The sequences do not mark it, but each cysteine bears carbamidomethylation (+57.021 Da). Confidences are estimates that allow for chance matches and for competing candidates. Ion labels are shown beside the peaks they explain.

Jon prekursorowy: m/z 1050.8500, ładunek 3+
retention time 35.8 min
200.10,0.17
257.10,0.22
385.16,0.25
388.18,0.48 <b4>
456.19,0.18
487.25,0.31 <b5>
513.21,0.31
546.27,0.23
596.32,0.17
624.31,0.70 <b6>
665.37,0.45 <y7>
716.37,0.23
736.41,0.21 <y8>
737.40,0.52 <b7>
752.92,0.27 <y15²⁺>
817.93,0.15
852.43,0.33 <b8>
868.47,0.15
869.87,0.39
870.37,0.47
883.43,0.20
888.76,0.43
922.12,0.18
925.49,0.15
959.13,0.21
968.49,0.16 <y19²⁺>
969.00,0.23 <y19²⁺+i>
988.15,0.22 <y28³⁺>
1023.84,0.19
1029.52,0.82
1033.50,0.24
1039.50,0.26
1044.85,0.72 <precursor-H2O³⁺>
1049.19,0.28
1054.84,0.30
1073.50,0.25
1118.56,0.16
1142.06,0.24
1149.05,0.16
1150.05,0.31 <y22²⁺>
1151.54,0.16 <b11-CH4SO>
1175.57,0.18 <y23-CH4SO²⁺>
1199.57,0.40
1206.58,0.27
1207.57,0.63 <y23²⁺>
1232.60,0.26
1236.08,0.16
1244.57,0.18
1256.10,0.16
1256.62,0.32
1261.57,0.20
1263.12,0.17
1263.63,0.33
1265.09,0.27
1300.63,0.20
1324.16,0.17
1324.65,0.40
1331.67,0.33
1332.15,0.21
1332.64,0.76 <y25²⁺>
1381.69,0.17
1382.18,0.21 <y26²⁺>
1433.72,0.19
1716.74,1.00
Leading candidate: STAQVHLDSM[Oxidation]ESNTESRPESLVAPPAPAGR
ID confidence: 0.90
Other contenders: nothing close
PTMs: oxidation on M10; Mass error: +7.4 ppm; Share of listed intensity explained: 36%; Bonds covered: 10 of 29; From protein: Photoreceptor-specific nuclear receptor (NR2E3, Q9Y5X4); Order not fixed by the main ion series: S1-T2, A3-Q4, S9-E11, S12-E15, S16-V22, P24-R30

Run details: The sample is from Homo sapiens. Digestion: trypsin. Spectra were acquired by HCD fragmentation.